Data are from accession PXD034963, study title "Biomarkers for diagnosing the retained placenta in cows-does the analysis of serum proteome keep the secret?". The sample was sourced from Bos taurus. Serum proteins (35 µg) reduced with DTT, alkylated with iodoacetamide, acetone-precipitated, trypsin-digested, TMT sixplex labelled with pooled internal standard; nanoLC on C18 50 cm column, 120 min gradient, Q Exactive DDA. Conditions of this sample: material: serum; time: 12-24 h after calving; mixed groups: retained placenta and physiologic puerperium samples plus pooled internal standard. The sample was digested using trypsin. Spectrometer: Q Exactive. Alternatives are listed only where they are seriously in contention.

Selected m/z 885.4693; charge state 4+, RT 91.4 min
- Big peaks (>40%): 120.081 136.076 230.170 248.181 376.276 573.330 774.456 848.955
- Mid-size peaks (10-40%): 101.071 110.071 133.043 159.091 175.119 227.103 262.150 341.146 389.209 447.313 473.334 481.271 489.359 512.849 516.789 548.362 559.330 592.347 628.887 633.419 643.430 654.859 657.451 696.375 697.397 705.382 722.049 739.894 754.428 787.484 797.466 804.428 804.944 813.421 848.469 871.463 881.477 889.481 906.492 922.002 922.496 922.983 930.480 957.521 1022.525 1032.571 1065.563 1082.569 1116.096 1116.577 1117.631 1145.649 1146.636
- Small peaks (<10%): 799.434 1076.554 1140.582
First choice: [TMT6plex]-FREDALALYTSEAFSTNFK[TMT6plex]DPETAK[TMT6plex], 99%
Precursor mass error: -3.4 ppm | Explained intensity: 67% | Bonds covered: 17 of 24 | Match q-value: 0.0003 | Source protein: Serpin A3-8 (SERPINA3-8, A6QPQ2) | Position in protein: 150-174 | Protein's organism: Bos taurus | Observed mass: 3537.848 Da | Order taken from the database: F1-D4, A5-L6, S11-E12, F18-K19, P21-E22
Peaks accounted for:
230.170,tag ion
136.076,imm. Y
376.276,y1
774.456,y5
120.081,imm. F
573.330,b8 2+
848.955,b13 2+
922.496,y12 2+ M+1
516.789,b7 2+
848.469,y11 2+
654.859,b9 2+
389.209,b4 2+
957.521,y13 2+
813.421,b12 2+
922.002,y12 2+
1032.571,b7
1065.563,y15 2+
1145.649,b8
705.382,b10 2+
447.313,y2
481.271,b6 2+
696.375,b10-H2O 2+
754.428,y9 2+
1116.096,y16 2+
548.362,y3
804.944,y10 2+
871.463,y6-H2O
804.428,b12-H2O 2+
697.397,y8 2+
739.894,b11-H2O 2+
889.481,y6
227.103,int PE